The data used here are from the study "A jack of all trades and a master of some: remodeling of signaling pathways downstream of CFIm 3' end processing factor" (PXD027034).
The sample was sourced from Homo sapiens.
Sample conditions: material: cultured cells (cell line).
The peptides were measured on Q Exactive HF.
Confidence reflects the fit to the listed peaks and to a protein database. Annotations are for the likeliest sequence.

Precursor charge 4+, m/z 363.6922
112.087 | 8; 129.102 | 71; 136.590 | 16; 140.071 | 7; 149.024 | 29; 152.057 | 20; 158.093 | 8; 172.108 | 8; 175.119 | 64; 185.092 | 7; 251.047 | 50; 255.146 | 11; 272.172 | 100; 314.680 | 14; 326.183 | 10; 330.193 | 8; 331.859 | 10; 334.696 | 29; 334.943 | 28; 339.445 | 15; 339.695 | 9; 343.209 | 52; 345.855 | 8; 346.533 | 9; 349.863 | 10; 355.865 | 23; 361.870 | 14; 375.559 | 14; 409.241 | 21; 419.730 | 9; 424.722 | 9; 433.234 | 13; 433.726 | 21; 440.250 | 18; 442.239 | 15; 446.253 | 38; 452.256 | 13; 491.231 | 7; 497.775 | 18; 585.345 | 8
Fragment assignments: none made
Peptide call: not identified